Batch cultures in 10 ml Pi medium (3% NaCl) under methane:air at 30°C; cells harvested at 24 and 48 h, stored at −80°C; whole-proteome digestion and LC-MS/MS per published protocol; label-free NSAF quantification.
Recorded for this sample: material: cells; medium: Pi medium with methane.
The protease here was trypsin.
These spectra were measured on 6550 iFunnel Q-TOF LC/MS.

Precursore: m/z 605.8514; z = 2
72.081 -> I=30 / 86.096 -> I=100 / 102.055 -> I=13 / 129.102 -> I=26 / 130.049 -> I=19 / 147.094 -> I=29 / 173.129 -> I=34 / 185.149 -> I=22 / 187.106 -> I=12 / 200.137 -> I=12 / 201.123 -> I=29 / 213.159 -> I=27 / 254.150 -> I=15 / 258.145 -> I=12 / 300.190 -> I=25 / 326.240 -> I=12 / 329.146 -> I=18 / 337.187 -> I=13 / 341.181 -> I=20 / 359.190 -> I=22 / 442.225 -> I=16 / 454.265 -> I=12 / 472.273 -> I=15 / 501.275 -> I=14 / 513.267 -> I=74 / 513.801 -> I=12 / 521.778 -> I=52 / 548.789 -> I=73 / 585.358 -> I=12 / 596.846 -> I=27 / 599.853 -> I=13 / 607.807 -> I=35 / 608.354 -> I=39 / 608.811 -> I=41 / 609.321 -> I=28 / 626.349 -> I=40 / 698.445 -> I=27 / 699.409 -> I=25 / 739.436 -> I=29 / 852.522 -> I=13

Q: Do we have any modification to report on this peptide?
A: No.

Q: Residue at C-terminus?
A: Lysine, K.

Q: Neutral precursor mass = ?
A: Using (m/z − 1.00728) × 2, the mass is 1209.688 Da.

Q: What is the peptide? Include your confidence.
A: ISGTLILPPGDK (secure)

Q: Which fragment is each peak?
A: 86.096: imm. L/I | 129.102: y1-18 | 173.129: a2 | 201.123: b2 | 258.145: b3 | 341.181: b4-18 | 359.190: b4 | 454.265: b5-18 | 472.273: b5 | 513.267: y5 | 585.358: b6 | 596.846: precursor-18^2 | 609.321: y6-17 | 626.349: y6 | 698.445: b7 | 739.436: y7 | 852.522: y8

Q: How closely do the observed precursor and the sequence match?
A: -7.1 ppm, based on a calculated m/z of 605.8557.